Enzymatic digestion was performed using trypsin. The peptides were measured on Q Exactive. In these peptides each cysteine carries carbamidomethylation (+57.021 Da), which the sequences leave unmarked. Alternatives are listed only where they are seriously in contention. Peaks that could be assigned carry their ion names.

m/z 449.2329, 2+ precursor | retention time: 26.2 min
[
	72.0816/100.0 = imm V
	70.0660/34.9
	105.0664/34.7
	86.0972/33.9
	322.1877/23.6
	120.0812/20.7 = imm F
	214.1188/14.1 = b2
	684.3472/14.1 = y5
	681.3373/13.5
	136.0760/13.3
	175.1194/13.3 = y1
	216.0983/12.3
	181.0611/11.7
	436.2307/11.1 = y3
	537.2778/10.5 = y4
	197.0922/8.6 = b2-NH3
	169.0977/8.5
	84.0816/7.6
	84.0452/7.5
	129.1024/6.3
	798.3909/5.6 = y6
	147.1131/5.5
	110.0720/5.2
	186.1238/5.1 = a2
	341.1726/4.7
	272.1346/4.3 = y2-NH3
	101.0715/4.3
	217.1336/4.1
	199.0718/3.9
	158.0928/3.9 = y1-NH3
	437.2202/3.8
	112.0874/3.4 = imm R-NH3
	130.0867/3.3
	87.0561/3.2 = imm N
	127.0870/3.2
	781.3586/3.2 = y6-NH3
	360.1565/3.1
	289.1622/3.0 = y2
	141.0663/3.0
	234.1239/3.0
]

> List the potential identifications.
1) VNFTFNR [99%]

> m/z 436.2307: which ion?
Peak m/z 436.2307 -> y3: the last 3 residues (FNR), charge 1+.

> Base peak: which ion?
That peak, m/z 72.0816, is imm V: the immonium ion of valine.

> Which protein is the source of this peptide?
Putative helicase MOV-10 (Mov10, P23249), residues 446 to 452.

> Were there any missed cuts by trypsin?
Missed sites: 0.